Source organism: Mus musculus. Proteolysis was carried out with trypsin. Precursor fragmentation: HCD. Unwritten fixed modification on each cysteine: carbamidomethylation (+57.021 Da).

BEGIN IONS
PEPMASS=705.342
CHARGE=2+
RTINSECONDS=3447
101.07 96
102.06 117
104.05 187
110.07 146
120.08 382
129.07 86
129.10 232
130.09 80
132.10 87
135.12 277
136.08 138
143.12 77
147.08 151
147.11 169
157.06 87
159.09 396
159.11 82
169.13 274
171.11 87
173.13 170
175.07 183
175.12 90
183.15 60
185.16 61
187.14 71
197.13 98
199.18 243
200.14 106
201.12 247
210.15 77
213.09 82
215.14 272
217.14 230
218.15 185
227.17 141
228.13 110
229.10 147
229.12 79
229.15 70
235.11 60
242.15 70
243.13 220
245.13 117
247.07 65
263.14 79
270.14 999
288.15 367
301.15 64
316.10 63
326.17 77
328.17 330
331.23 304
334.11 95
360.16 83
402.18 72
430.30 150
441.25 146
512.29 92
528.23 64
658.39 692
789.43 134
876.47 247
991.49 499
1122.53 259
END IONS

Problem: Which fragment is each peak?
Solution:
| m/z | ion |
|---|---|
| 104.05 | immonium M |
| 129.10 | y1-H2O |
| 130.09 | y1-NH3 |
| 147.08 | a2 |
| 147.11 | y1 |
| 157.06 | b2-H2O |
| 175.07 | b2 |
| 200.14 | y2-H2O |
| 201.12 | y2-NH3 |
| 217.14 | internal LM-CO |
| 218.15 | y2 |
| 229.10 | internal MP |
| 245.13 | internal LM |
| 247.07 | internal MD |
| 270.14 | b3-H2O |
| 288.15 | b3 |
| 316.10 | internal MDS-H2O |
| 328.17 | internal PMV |
| 331.23 | y3 |
| 334.11 | internal MDS |
| 360.16 | internal LMD |
| 430.30 | y4 |
| 441.25 | internal PMVL |
| 512.29 | internal PMVLA |
| 658.39 | y6 |
| 789.43 | y7 |
| 876.47 | y8 |
| 991.49 | y9 |
| 1122.53 | y10 |

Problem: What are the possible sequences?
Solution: SSLMDSMPMVLAK
Reliability: 99%

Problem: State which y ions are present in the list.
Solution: y1, y2, y3, y4, y6, y7, y8, y9 and y10.

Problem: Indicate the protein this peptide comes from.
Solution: Nebulin (Neb, A0A571BF58), residues 2695 to 2707.

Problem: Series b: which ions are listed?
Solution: b2 and b3.